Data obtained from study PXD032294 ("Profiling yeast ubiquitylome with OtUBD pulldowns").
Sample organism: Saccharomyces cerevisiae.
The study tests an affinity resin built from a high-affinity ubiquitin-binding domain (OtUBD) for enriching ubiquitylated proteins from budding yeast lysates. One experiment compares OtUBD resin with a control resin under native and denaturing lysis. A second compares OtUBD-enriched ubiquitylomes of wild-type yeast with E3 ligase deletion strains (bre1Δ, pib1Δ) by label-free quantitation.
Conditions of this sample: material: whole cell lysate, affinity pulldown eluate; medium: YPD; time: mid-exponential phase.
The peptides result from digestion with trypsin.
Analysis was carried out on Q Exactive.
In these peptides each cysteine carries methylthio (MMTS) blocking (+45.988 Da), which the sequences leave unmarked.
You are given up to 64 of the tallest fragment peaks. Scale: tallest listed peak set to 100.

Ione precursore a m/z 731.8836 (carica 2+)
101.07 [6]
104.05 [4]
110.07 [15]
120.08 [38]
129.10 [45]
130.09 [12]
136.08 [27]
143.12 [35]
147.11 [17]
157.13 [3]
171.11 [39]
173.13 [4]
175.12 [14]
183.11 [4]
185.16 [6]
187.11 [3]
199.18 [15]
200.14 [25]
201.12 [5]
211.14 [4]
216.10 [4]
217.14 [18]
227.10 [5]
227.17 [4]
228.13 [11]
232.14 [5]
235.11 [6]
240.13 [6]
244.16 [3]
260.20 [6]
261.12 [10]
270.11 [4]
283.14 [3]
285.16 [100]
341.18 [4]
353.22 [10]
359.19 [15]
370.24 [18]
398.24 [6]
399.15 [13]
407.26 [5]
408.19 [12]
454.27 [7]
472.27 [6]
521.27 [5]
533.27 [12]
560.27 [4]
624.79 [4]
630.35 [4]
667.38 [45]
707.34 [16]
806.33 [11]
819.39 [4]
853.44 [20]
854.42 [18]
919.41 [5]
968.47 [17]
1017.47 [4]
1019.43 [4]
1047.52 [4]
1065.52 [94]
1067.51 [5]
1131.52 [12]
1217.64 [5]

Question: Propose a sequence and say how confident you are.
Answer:
1. GLNLPDGEPYFLK - secure

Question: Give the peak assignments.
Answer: F immonium 120.08, y1-H2O 129.10, y1-NH3 130.09, Y immonium 136.08, a2 143.12, y1 147.11, b2 171.11, int(LN-CO) 200.14, int(LP) 211.14, int(EP) 227.10, int(LN) 228.13, y2 260.20, int(PY) 261.12, int(PDG) 270.11, b3 285.16, a4 370.24, b4 398.24, int(PDGE) 399.15, y3 407.26, int(PYF) 408.19, int(PYFL) 521.27, y9²⁺ 533.27, y5 667.38, y7 853.44, y8 968.47, y9-H2O 1047.52, y9 1065.52
Probably mixed in: FSVNYFFSSPNR/2 at m/z 732.85, with y1 175.12, b2 235.11, y6 707.34, y7 854.42, y8 1017.47, y9 1131.52